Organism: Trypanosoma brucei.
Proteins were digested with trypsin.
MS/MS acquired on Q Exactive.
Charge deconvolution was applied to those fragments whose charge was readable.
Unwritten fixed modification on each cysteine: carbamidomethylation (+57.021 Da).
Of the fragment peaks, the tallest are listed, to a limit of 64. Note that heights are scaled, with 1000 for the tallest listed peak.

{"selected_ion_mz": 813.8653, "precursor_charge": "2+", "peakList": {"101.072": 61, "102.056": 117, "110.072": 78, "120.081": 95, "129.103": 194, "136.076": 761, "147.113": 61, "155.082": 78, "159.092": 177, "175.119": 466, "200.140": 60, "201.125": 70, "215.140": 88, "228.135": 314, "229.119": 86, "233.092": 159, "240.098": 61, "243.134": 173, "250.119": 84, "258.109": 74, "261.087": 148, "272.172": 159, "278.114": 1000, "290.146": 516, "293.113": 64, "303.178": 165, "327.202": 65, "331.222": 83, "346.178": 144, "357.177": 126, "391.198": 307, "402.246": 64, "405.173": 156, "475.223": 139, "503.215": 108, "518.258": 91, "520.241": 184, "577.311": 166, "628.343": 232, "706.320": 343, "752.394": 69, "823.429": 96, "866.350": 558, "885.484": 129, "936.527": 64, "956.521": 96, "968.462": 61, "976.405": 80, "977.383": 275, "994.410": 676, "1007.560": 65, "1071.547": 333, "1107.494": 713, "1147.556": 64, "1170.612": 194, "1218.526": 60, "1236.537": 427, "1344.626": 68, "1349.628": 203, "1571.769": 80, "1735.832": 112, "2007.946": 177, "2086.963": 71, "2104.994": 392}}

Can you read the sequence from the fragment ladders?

With m/z 813.8653 and charge 2+, the precursor has a neutral mass of 1625.716 Da.

y ions, from the C-terminus, starting at water plus a proton (19.018):
y1 175.119: +156.101 = R
y2 290.146: +115.027 = D
y3 405.173: +115.027 = D
y4 518.258: +113.085 = L/I
y6 706.320: +188.062 = perhaps G + M, or S + T (order unknown)
y7 866.350: +160.030 = C(+57.02)
y8 994.410: +128.060 = Q
y9 1107.494: +113.084 = L/I
y10 1236.537: +129.043 = E
y11 1349.628: +113.091 = L/I
Spacing between the final y ion and MH+: 277.10 = perhaps N + Y (order unknown)

Start at 1.007 (a proton) and follow the b series from the N-terminus:
b2 278.114: +277.107 = perhaps N + Y (order unknown)
b3 391.198: +113.084 = L/I
b4 520.241: +129.043 = E

From these steps alone: [277.107]LELQC[188.062]LDDR. Leu and Ile weigh the same, so both are written L.

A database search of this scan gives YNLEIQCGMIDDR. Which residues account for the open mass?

YN weighs 277.106, for the gap of 277.107.
GM weighs 188.062, for the gap of 188.062.
The peptide's calculated mass is 1625.718 Da.

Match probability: 99%
Annotation: 175.119 y1, 290.146 y2, 405.173 y3, 518.258 y4, 706.320 y6, 866.350 y7, 994.410 y8, 1107.494 y9, 1236.537 y10, 1349.628 y11, 278.114 b2, 391.198 b3, 520.241 b4, 976.405 y8-H2O, 977.383 y8-NH3, 1218.526 y10-H2O, 261.087 b2-NH3, 503.215 b4-NH3, 250.119 a2, 200.140 internal NL-CO, 201.125 internal ID-CO, 215.140 internal LE-CO, 228.135 internal NL, 229.119 internal ID, 243.134 internal LE, 357.177 internal NLE, 101.072 immonium Q, 102.056 immonium E, 136.076 immonium Y